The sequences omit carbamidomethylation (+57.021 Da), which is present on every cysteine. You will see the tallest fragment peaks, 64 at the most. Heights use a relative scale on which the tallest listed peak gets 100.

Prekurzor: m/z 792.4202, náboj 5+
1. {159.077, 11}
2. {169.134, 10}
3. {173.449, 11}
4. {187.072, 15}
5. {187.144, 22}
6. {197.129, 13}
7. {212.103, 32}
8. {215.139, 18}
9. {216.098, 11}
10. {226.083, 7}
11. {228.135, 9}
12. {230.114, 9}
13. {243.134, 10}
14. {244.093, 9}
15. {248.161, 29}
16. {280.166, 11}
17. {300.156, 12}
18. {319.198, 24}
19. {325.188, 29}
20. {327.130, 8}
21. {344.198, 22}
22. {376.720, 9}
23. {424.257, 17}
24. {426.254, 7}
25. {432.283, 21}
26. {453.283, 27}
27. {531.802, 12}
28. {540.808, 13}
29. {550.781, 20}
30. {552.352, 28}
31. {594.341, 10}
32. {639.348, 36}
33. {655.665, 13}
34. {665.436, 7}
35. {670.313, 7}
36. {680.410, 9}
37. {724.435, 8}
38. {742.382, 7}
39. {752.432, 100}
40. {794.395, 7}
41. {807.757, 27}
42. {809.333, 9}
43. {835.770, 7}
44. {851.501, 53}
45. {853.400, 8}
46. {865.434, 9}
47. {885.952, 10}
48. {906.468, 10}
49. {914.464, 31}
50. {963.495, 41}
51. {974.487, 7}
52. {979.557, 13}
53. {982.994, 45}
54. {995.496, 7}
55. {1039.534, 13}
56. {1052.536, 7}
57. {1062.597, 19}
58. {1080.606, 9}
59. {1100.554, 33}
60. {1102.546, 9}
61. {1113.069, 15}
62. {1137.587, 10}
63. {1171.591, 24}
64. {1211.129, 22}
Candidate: DAIKPNLVQTLENTPVFIHGGPFANIAHGCNSILATK
How sure: secure, 99%
Mods: only the fixed ones; Calculated monoisotopic mass: 3957.0571 Da; Mass error: +1.9 ppm; Intensity explained: 86%; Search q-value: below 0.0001; Protein match: Formate--tetrahydrofolate ligase (fhs, Q8RHF4); Location: 248-284; Organism: Fusobacterium nucleatum; Stretches of unproven order: D1-A2, K4-N6, L11-T14, P15-V16, G21-I26, C30-I33, T36-K37
Interpreted peaks: {"159.077": "a2", "169.134": "int PV-CO", "187.072": "b2", "187.144": "int TL-CO", "197.129": "int PV", "212.103": "int PN", "215.139": "int TL", "216.098": "int NT", "226.083": "int EN-H2O", "228.135": "int NL", "230.114": "int QT", "243.134": "int LE", "244.093": "int EN", "248.161": "y2", "300.156": "b3", "319.198": "y3", "325.188": "int PNL", "344.198": "int PVF", "376.720": "b7++", "424.257": "int PNLV", "426.254": "b8++", "432.283": "y4", "453.283": "int IKPN", "531.802": "b10-H2O++", "540.808": "b10++", "550.781": "y10++", "594.341": "int PVFIH", "639.348": "b6", "655.665": "y19+++", "724.435": "a7", "742.382": "y21+++", "752.432": "b7", "807.757": "y23+++", "851.501": "b8", "885.952": "y17++", "906.468": "y8", "914.464": "y18++", "963.495": "y9", "974.487": "y19-NH3++", "979.557": "b9", "982.994": "y19++", "1039.534": "y20++", "1062.597": "b10-H2O", "1080.606": "b10", "1100.554": "y10", "1113.069": "y21++", "1171.591": "y11", "1211.129": "y23++"}

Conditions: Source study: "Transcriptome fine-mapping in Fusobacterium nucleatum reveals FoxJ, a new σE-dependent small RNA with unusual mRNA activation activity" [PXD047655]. Species of origin: Fusobacterium nucleatum subsp. nucleatum ATCC 23726. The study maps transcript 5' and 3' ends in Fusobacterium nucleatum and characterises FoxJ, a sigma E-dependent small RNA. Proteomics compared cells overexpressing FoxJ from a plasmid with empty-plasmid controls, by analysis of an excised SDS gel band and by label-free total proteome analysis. Sample details: strain: ATCC 23726; material: cells; genome: NZ_CP028109.1. For digestion, trypsin was used. Mass spectrometer Orbitrap Fusion, fragmentation HCD.